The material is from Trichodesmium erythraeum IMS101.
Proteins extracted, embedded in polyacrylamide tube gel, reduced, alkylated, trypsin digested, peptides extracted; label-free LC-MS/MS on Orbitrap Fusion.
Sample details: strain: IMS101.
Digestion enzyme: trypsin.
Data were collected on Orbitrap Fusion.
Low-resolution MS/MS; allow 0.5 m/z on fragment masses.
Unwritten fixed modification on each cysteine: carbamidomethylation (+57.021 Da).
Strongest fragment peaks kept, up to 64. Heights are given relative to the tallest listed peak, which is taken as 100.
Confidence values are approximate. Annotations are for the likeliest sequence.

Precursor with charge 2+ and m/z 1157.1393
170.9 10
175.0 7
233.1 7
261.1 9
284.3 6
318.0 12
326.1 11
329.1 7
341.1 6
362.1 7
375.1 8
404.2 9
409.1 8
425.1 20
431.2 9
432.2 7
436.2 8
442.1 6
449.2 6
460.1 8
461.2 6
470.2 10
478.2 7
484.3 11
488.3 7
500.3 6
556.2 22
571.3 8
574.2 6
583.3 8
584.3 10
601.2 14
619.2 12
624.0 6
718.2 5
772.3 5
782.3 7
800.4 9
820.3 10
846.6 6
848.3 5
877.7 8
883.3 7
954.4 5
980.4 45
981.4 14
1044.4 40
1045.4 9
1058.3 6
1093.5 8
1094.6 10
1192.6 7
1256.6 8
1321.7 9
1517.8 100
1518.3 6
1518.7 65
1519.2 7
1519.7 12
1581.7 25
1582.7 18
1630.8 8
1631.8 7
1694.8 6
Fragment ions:
170.9	b2
175.0	y1
341.1	b4-H2O
478.2	a5
484.3	y4
488.3	b5-H2O
601.2	b6-H2O
619.2	b6
800.4	y7
1044.4	y9
1045.4	y9 M+1
1256.6	y11
1581.7	y14
1582.7	y14 M+1
1694.8	y15
Hits: {"LGSTFLLPVEVIPM[Oxidation]AMNPVIR": 0.75, "LGSTFLLPVEVIPMAM[Oxidation]NPVIR": 0.15}
Protein match: Ribose-5-phosphate isomerase A (rpiA, Q111U2)
Position in protein: 135-155
Species: Trichodesmium erythraeum